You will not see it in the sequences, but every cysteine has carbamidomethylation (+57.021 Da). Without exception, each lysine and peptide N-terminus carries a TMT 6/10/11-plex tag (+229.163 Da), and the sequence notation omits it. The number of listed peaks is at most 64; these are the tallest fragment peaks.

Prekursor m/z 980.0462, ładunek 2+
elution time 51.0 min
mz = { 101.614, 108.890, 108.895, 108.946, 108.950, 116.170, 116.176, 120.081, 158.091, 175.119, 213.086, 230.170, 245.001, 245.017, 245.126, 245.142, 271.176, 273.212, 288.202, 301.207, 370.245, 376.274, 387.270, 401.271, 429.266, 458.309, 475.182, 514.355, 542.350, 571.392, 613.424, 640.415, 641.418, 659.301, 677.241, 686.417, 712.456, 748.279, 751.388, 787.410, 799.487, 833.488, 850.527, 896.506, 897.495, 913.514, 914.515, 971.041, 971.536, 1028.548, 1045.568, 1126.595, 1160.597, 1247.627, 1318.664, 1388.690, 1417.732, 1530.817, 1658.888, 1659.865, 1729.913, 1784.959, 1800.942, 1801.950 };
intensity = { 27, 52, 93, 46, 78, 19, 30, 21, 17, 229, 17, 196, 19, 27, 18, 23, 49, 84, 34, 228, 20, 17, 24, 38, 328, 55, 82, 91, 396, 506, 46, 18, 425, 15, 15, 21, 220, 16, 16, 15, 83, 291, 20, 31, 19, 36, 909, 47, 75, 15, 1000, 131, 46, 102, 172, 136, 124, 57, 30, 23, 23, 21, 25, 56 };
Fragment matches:
y1 +R: 175.119
y2 +L: 288.202
y3 +V: 387.270
y4 +A: 458.309
y5 +I: 571.392
y6 +D: 686.417
y7 +F: 833.488
y9 +PD: 1045.568
y10 +D: 1160.597
y11 +S: 1247.627
y12 +A: 1318.664
y13 +V: 1417.732
y14 +L: 1530.817
y15 +Q: 1658.888
b1 +A: 301.207
b2 +Q: 429.266
b3 +L: 542.350
b4 +V: 641.418
b5 +A: 712.456
b6 +S: 799.487
b7 +D: 914.515
b9 +PD: 1126.595
b11 +FD: 1388.690
b15: 1784.959
y1-NH3: 158.091
y2-NH3: 271.176
y3-NH3: 370.245
y9-NH3: 1028.548
b7-H2O: 896.506
b7-NH3: 897.495
a1: 273.212
a2: 401.271
a3: 514.355
a4: 613.424
prec-H2O++: 971.041
prec-NH3++: 971.536
int. DP: 213.086
int. DPDF: 475.182
int. PDFDIA: 659.301
immonium F: 120.081
whole tag: 230.170
Sequences that fit:
  AQLVASDPDFDIAVLR (high)
PTMs: only the fixed ones
Elemental formula: C85[13C]4H144N21[15N]O27
Calculated mass: 1958.0676 Da
Mass error: +5.2 ppm
Intensity explained: 90%
Backbone bonds with an ion: 14 of 15
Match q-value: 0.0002
Source protein: PDZ domain-containing protein (DQK91_19630, A0A6P1ZAZ1)
Position in protein: 138-153
Taxon: Oceanidesulfovibrio marinus
Precursor neutral mass: 1958.078 Da

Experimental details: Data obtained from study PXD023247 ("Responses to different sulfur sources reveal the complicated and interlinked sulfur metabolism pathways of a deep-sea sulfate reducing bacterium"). Species of origin: Oceanidesulfovibrio marinus. Sample conditions: run type: fraction series; strain: CS1; material: cells. Digest: trypsin. Which instrument and fragmentation? Q Exactive Plus and HCD.